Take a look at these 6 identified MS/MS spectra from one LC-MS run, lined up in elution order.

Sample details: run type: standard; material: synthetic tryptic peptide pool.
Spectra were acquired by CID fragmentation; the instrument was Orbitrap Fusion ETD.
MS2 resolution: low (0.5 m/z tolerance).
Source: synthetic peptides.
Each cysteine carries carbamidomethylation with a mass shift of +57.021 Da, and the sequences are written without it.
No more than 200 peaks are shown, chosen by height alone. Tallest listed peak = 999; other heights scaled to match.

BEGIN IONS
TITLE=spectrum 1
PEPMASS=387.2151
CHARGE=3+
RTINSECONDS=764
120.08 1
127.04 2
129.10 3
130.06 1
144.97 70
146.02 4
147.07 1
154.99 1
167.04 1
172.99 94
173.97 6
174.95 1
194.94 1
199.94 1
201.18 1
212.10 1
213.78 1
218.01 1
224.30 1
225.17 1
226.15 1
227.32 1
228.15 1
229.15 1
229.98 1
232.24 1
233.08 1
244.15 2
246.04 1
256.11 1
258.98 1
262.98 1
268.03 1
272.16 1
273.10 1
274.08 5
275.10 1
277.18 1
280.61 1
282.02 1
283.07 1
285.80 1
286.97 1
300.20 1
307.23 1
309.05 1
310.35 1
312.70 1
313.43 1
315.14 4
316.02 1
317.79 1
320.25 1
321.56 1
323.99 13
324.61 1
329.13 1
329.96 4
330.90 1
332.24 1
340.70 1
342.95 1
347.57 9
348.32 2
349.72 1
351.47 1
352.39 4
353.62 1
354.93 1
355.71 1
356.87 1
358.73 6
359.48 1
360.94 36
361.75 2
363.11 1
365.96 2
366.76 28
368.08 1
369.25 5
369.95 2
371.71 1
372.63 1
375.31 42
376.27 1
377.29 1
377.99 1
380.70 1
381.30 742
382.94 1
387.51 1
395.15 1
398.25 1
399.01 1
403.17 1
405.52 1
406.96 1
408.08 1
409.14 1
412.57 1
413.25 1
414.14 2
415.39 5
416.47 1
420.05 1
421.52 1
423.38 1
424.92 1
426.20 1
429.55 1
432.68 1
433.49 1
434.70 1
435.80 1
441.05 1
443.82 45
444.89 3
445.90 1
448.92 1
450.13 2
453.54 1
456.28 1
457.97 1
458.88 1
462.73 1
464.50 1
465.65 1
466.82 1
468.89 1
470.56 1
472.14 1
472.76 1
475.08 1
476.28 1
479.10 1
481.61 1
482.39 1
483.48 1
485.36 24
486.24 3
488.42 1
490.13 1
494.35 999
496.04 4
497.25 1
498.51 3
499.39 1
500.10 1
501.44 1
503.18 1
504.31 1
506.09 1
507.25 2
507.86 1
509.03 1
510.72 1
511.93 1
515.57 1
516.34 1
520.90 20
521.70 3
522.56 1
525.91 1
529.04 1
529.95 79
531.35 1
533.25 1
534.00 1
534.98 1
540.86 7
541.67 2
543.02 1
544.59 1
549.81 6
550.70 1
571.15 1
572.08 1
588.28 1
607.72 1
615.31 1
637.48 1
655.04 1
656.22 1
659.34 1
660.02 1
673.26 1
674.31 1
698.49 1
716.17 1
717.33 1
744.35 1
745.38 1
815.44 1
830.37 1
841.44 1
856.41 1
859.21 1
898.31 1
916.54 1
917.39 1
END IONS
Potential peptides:
#1 TATGLGSKEAPK (90%)
Intensity explained: 87%
Identified fragments:
- 443.82: y9^2
- 494.35: y10^2
- 529.95: y11^2
- 172.99: b2
- 485.36: y10-18^2
- 520.90: y11-18^2
- 144.97: a2
- 381.30: parent-18^3

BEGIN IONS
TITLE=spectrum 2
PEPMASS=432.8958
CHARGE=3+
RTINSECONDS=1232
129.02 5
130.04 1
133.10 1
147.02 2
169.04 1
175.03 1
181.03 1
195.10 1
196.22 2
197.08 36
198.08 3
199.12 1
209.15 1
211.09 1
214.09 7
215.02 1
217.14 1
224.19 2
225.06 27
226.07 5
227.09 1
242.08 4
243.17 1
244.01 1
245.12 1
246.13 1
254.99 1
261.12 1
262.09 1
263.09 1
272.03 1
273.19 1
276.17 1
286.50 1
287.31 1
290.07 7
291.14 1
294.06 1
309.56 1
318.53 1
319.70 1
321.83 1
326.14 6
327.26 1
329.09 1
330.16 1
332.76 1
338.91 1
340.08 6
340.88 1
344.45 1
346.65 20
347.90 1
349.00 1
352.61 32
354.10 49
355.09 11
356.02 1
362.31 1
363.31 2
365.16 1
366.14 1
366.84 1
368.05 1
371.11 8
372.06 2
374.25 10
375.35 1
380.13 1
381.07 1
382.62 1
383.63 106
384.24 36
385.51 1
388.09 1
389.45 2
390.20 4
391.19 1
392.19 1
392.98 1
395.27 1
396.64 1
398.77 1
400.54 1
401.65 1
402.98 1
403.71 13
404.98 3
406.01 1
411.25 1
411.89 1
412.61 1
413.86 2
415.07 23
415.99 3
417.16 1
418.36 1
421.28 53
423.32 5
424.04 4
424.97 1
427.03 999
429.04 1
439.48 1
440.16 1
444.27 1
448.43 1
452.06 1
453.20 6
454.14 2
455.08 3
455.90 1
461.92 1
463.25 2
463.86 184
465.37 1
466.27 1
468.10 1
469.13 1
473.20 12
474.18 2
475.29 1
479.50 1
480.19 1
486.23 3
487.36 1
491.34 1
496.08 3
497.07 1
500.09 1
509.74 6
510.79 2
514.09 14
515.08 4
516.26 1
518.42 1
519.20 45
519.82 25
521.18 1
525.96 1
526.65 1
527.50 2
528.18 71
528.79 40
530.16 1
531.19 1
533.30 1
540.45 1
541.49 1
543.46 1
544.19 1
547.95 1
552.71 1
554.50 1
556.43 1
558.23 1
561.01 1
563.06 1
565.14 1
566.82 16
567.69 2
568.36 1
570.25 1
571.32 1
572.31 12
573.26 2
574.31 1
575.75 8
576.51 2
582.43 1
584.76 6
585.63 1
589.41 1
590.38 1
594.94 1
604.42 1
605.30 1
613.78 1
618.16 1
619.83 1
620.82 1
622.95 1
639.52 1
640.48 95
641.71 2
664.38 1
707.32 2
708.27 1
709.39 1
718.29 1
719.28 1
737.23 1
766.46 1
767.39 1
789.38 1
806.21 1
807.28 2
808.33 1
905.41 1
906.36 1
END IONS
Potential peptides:
#1 QIECGHVVLNK (99%)
Intensity explained: 66%
Identified fragments:
- 383.63: y7^2
- 463.86: y8^2
- 528.18: y9^2
- 352.61: y9^3
- 225.06: b2-17
- 427.03: parent-18^3

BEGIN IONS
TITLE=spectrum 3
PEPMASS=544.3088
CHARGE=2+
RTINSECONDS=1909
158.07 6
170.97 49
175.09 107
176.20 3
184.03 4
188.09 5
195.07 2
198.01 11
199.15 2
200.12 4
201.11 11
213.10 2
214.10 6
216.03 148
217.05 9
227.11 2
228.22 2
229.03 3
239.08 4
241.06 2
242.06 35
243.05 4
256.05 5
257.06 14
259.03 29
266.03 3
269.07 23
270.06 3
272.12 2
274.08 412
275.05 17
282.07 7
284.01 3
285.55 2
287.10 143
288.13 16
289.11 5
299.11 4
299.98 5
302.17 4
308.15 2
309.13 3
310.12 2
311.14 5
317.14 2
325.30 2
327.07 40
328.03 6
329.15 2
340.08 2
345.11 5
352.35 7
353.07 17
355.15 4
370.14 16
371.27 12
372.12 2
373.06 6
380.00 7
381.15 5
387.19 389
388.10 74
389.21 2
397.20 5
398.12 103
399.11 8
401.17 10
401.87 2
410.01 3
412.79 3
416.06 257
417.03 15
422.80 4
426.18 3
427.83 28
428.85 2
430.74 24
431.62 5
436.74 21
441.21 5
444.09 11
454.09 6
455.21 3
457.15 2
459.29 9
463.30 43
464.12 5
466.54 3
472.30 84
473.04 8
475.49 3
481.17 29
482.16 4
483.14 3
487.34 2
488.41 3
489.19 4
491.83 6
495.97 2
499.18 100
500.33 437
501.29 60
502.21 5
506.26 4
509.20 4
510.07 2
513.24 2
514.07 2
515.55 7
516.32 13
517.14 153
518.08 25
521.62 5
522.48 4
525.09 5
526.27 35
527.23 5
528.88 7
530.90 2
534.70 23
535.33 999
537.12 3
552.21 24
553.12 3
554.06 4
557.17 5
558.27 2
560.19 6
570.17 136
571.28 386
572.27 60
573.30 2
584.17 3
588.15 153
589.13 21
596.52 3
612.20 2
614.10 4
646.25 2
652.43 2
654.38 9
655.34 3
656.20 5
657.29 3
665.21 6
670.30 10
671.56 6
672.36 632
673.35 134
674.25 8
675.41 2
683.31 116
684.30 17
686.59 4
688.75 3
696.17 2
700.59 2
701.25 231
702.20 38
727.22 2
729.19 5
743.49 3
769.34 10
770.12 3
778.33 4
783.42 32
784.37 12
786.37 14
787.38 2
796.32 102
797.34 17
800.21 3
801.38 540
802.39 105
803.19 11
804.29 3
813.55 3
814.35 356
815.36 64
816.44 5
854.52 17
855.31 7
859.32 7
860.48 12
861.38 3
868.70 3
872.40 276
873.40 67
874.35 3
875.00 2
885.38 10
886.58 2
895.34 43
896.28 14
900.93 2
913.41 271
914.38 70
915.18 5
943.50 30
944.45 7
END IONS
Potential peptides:
#1 SGAAETALLVR (99%)
Intensity explained: 87%
Identified fragments:
- 175.09: y1
- 274.08: y2
- 387.19: y3
- 500.33: y4
- 571.28: y5
- 672.36: y6
- 801.38: y7
- 872.40: y8
- 436.74: y8^2
- 943.50: y9
- 472.30: y9^2
- 216.03: b3
- 287.10: b4
- 416.06: b5
- 517.14: b6
- 588.15: b7
- 701.25: b8
- 814.35: b9
- 913.41: b10
- 783.42: y7-18
- 269.07: b4-18
- 398.12: b5-18
- 499.18: b6-18
- 570.17: b7-18
- 683.31: b8-18
- 796.32: b9-18
- 895.34: b10-18
- 259.03: a4
- 535.33: parent-18^2
- 399.11: b5-18 iso1
- 417.03: b5 iso1
- 501.29: y4 iso1
- 518.08: b6 iso1
- 572.27: y5 iso1
- 589.13: b7 iso1
- 673.35: y6 iso1
- 684.30: b8-18 iso1
- 702.20: b8 iso1
- 784.37: y7-18 iso1
- 797.34: b9-18 iso1
- 802.39: y7 iso1
- 815.36: b9 iso1
- 873.40: y8 iso1
- 896.28: b10-18 iso1
- 914.38: b10 iso1
- 944.45: y9 iso1

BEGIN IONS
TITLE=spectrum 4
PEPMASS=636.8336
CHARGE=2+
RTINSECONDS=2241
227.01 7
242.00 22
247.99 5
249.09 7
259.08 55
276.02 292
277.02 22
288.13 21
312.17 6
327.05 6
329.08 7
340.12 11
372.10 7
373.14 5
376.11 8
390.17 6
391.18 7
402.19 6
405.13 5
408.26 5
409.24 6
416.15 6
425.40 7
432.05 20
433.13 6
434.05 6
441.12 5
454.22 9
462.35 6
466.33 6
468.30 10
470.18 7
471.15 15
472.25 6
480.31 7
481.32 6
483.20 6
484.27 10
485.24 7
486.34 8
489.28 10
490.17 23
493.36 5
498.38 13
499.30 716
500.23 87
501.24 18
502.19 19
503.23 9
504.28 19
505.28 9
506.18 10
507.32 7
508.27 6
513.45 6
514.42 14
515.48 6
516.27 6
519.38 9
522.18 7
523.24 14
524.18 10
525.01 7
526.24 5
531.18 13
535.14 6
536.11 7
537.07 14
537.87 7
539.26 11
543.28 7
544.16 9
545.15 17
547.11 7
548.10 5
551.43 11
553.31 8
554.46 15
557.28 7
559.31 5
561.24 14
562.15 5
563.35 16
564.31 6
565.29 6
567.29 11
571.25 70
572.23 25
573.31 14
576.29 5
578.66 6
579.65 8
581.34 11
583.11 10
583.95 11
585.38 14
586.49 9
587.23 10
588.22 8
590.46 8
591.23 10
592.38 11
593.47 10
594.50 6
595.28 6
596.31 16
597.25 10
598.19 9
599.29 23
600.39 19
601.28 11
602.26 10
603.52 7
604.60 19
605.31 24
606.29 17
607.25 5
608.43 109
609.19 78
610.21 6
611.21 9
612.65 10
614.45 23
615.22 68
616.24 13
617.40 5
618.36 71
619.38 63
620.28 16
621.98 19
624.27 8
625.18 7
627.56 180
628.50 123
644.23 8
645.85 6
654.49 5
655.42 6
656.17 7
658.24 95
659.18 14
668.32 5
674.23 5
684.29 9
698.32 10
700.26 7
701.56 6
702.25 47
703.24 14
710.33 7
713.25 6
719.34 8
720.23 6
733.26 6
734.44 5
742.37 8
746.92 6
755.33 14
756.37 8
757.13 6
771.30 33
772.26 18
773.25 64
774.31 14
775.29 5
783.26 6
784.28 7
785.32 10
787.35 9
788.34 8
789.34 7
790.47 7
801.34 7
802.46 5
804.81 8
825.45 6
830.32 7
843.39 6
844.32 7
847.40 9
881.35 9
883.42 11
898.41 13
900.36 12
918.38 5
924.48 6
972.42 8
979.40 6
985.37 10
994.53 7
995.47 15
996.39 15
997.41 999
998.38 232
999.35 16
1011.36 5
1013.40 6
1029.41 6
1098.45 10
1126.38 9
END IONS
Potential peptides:
#1 FQPELSAPDLR (99%)
Intensity explained: 61%
Identified fragments:
- 288.13: y2
- 500.23: y4
- 571.25: y5
- 658.24: y6
- 771.30: y7
- 997.41: y9
- 499.30: y9^2
- 276.02: b2
- 615.22: b5
- 702.25: b6
- 773.25: b7
- 490.17: y9-18^2
- 259.08: b2-17
- 627.56: parent-18^2
- 501.24: y4 iso1
- 572.23: y5 iso1
- 616.24: b5 iso1
- 659.18: y6 iso1
- 703.24: b6 iso1
- 772.26: y7 iso1
- 774.31: b7 iso1
- 998.38: y9 iso1

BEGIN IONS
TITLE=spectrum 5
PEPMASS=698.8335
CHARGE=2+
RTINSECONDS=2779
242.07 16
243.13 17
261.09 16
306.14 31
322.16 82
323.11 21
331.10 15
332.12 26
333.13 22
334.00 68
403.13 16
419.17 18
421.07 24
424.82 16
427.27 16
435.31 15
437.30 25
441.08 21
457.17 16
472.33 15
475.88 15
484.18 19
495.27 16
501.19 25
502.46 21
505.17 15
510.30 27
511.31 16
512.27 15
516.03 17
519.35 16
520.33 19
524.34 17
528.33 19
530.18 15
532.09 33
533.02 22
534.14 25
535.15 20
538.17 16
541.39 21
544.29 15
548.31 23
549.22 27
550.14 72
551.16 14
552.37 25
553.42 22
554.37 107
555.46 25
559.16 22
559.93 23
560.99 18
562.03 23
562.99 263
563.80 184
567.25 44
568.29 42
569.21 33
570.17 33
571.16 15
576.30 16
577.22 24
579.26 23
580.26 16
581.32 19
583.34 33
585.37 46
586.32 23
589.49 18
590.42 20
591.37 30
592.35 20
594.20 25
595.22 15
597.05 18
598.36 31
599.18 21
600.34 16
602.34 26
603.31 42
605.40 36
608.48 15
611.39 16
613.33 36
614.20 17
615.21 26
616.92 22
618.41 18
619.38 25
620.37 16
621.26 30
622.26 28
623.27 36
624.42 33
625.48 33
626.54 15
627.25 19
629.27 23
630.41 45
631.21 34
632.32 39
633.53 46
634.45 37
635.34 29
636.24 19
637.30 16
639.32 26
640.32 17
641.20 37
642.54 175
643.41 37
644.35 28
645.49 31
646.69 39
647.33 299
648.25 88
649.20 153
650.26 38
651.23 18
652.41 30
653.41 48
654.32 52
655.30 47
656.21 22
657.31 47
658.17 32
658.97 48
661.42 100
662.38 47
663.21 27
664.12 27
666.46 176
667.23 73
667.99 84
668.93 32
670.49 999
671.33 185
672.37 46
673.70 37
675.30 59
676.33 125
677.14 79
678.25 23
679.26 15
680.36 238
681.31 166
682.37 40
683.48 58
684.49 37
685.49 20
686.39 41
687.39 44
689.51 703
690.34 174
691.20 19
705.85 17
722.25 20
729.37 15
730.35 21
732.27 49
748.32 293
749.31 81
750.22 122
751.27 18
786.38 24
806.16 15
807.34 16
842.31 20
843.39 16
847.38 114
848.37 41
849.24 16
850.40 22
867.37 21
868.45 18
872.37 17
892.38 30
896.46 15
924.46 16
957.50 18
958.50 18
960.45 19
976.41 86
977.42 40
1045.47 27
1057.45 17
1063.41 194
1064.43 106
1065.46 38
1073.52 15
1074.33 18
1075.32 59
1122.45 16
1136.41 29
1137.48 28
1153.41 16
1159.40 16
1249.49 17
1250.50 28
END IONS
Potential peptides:
#1 M(ox)WSEVTPLDFR (98%)
Intensity explained: 28%
Identified fragments:
- 322.16: y2
- 647.33: y5
- 748.32: y6
- 847.38: y7
- 976.41: y8
- 1063.41: y9
- 334.00: b2
- 421.07: b3
- 649.20: b5
- 750.22: b6
- 1075.32: b9
- 629.27: y5-18
- 730.35: y6-18
- 1045.47: y9-18
- 732.27: b6-18
- 306.14: a2
- 689.51: parent-18^2
- 648.25: y5 iso1
- 650.26: b5 iso1
- 749.31: y6 iso1
- 751.27: b6 iso1
- 848.37: y7 iso1
- 977.42: y8 iso1
- 1064.43: y9 iso1

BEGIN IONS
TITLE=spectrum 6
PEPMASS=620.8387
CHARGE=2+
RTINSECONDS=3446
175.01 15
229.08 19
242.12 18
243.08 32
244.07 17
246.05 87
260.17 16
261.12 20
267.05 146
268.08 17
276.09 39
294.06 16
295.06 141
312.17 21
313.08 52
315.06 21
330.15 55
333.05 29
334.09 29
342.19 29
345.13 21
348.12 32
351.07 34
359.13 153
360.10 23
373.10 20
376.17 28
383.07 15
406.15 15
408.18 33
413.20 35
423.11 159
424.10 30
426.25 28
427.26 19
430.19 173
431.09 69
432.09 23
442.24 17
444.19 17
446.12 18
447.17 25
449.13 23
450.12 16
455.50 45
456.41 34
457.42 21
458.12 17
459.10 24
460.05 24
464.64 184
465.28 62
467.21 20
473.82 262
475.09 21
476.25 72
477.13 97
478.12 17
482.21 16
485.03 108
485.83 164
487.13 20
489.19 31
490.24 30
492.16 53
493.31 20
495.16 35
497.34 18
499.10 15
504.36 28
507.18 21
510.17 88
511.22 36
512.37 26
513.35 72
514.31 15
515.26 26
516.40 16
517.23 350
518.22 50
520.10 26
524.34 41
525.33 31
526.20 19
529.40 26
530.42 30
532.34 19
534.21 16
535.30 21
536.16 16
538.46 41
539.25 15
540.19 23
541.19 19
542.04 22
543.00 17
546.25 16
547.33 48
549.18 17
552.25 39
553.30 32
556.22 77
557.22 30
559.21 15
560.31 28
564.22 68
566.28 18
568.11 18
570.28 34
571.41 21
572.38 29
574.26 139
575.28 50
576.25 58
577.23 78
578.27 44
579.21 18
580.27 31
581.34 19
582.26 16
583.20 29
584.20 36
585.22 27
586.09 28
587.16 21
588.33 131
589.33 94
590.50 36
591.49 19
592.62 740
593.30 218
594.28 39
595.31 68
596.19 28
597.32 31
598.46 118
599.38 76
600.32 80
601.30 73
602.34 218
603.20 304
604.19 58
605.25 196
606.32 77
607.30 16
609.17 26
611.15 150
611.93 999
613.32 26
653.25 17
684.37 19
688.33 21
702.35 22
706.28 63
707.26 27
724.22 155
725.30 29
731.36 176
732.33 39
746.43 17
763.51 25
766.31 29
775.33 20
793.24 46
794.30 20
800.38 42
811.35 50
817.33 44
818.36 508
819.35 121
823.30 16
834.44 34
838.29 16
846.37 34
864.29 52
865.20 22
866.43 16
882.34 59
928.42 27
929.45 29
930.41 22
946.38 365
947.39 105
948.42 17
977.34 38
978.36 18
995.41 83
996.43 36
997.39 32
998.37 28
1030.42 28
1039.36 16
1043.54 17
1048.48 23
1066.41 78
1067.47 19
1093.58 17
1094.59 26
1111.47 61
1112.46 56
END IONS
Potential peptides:
#1 FFQSLTSALAR (99%)
Intensity explained: 45%
Identified fragments:
- 246.05: y2
- 359.13: y3
- 430.19: y4
- 517.23: y5
- 731.36: y7
- 818.36: y8
- 946.38: y9
- 473.82: y9^2
- 295.06: b2
- 423.11: b3
- 510.17: b4
- 724.22: b6
- 811.35: b7
- 882.34: b8
- 995.41: b9
- 1066.41: b10
- 413.20: y4-17
- 600.32: y6-18
- 800.38: y8-18
- 928.42: y9-18
- 929.45: y9-17
- 464.64: y9-18^2
- 492.16: b4-18
- 605.25: b5-18
- 706.28: b6-18
- 1048.48: b10-18
- 267.05: a2
- 611.93: parent-18^2
- 360.10: y3 iso1
- 424.10: b3 iso1
- 431.09: y4 iso1
- 493.31: b4-18 iso1
- 511.22: b4 iso1
- 518.22: y5 iso1
- 606.32: b5-18 iso1
- 725.30: b6 iso1
- 732.33: y7 iso1
- 819.35: y8 iso1
- 947.39: y9 iso1
- 996.43: b9 iso1
- 1067.47: b10 iso1